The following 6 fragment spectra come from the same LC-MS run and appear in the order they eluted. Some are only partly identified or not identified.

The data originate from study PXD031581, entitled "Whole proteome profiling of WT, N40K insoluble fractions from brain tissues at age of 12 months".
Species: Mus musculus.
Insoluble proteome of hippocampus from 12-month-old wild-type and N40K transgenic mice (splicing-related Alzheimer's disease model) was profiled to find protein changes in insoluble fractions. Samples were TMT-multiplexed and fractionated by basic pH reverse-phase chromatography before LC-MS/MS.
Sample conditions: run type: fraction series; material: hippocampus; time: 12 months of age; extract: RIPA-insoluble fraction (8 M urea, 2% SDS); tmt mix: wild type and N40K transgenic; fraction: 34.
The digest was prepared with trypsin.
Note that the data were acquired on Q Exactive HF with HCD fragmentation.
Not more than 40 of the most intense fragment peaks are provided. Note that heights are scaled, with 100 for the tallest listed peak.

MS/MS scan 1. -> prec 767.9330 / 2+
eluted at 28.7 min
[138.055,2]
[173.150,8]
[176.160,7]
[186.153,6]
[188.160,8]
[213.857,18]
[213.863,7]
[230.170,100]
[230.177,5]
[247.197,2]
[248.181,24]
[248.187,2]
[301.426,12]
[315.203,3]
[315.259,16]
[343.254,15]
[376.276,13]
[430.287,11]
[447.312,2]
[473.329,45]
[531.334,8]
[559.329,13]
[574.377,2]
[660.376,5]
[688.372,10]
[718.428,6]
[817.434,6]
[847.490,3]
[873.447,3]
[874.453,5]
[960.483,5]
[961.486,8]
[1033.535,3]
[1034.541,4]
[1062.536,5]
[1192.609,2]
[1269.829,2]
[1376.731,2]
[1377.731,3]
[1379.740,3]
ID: [TMT6plex]-LSEEQGSTPK[TMT6plex] at M+1 (very strong)
Explained peaks: y1 376.276; y2 473.329; y3 574.377; y5 718.428; b1 343.254; b2 430.287; b3 559.329; b4 688.372; b6 873.447; b7 960.483; a1 315.259; a3 531.334; a4 660.376; intact tag 230.170; b6 iso1 874.453; b7 iso1 961.486

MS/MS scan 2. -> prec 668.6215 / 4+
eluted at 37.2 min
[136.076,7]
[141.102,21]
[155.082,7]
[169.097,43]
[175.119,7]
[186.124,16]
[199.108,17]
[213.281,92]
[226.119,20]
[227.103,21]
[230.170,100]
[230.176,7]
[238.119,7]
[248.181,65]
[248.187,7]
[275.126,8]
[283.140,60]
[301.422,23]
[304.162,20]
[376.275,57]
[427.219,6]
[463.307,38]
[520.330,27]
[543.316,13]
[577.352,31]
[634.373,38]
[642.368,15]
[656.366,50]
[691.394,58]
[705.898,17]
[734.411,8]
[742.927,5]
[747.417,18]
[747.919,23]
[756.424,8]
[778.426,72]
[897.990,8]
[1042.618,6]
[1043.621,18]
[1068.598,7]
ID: [TMT6plex]-RRTEEALPEVTPANVSGGGGSK[TMT6plex] at M+1 (strong) or [TMT6plex]-RRTEEALPEVTPAN[Deamidated]VSGGGGSK[TMT6plex] (very weak)
Deamidation and a 13C precursor both add about 1 Da.
Protein match: Contactin-4 (Cntn4, Q69Z26)
Explained peaks (top candidate): y1 376.275; y2 463.307; y3 520.330; y4 577.352; y5 634.373; y6 691.394; y7 778.426; b7++ 543.316; b9++ 656.366; b10++ 705.898; b11++ 756.424; b7-NH3 1068.598; b11-H2O++ 747.417; int. PA-CO 141.102; int. PA 169.097; int. TP 199.108; int. PE 227.103; int. PAN 283.140; int. PEVT 427.219; intact tag 230.170; b11-H2O++ iso1 747.919

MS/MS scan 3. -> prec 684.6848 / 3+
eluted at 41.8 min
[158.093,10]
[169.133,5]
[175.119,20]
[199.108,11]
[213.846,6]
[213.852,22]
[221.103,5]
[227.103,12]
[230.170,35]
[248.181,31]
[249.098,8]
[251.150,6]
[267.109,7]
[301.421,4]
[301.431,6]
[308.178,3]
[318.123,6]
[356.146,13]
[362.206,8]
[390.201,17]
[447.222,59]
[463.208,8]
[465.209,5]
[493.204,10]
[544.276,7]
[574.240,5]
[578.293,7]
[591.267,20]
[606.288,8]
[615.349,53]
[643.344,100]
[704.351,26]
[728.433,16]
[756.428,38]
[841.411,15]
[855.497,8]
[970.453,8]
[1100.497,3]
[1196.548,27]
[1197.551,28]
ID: [TMT6plex]-C[Carbamidomethyl]GPVIVPEEHLQQC[Carbamidomethyl]R at M+1 (very strong)
Protein match: Leishmanolysin-like peptidase (Lmln, Q8BMN4)
Explained peaks: y1 175.119; y3 463.208; y4 591.267; y5 704.351; y6 841.411; y7 970.453; y9 1196.548; b1 390.201; b2 447.222; b3 544.276; b4 643.344; b5 756.428; b6 855.497; y1-NH3 158.093; y2-NH3 318.123; y4-NH3 574.240; a1 362.206; a4 615.349; a5 728.433; int. PE-CO 199.108; int. PE 227.103; int. EH-H2O 249.098; int. HL 251.150; int. EH 267.109; int. PEE 356.146; int. PEEH 493.204; int. PEEHL 606.288; intact tag 230.170; y9 iso1 1197.551

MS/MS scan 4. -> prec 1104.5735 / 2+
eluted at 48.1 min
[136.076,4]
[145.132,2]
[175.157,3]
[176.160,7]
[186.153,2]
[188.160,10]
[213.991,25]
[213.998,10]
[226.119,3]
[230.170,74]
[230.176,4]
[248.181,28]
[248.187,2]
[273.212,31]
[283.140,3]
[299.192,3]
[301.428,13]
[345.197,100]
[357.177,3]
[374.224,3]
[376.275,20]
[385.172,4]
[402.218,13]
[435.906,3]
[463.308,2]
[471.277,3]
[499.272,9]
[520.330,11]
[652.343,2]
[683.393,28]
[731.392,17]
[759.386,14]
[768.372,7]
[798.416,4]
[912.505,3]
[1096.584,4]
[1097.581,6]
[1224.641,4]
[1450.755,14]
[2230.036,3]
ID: [TMT6plex]-N[Deamidated]GPPYPQGAGQLDYGSK[TMT6plex] (very strong)
Protein match: Rho GTPase-activating protein 32 (Arhgap32, Q811P8)
Explained peaks: y1 376.275; y2 463.308; y3 520.330; y4 683.393; y5 798.416; y8 1096.584; y10 1224.641; b1 345.197; b2 402.218; b3 499.272; b5 759.386; a2 374.224; a3 471.277; a5 731.392; int. PQ 226.119; int. PQG 283.140; int. QLD 357.177; immonium Y 136.076; intact tag 230.170

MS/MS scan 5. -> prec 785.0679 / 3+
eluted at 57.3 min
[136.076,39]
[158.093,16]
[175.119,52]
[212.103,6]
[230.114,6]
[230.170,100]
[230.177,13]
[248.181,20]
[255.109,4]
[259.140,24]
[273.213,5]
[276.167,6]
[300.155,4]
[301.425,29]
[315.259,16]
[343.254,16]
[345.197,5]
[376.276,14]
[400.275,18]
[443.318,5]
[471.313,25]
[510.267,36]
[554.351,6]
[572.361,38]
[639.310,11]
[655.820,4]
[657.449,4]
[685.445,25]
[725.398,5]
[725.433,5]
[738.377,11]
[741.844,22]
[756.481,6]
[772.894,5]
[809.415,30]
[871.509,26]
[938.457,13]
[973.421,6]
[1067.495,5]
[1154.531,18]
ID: [TMT6plex]-LGATLAN[Deamidated]GDRSEEAVEAYTR (very strong)
Protein match: PEX5-related protein (Pex5l, Q8C437)
Explained peaks: y1 175.119; y2 276.167; y4 510.267; y5 639.310; y6 738.377; y7 809.415; y8 938.457; y9 1067.495; y10 1154.531; y11++ 655.820; y13++ 741.844; b1 343.254; b2 400.275; b3 471.313; b4 572.361; b5 685.445; b6 756.481; b7 871.509; b13++ 772.894; y1-NH3 158.093; y2-NH3 259.140; b4-H2O 554.351; a1 315.259; a3 443.318; a5 657.449; int. GAT-H2O 212.103; int. GAT 230.114; int. LAN[Deamidated] 300.155; immonium Y 136.076; intact tag 230.170

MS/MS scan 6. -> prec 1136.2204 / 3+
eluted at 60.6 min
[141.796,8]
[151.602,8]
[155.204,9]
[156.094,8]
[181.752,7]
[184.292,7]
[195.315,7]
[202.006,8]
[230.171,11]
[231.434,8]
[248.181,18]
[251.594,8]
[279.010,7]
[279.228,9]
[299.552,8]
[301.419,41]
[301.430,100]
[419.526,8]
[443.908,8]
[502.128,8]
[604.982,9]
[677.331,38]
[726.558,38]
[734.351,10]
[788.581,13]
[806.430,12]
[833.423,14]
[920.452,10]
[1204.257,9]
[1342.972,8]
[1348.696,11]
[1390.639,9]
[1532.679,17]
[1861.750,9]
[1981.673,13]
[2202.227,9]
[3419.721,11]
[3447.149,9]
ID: [TMT6plex]-GTSSDGVSLSNLTQPSLPTTDQQQEEHYR at M+2 (very weak) or [TMT6plex]-GTSSDGVSLSNLTQPSLPTTDQ[Deamidated]QQEEHYR at M+1 (very weak) or [TMT6plex]-GTSSDGVSLSNLTQPSLPTTDQQQ[Deamidated]EEHYR at M+1 (very weak) or [TMT6plex]-GTSSDGVSLSNLTQPSLPTTDQQ[Deamidated]QEEHYR at M+1 (very weak)
Deamidation and a 13C precursor both add about 1 Da.
Explained peaks (top candidate): b5 677.331; b6 734.351; b7 833.423; b8 920.452; intact tag 230.171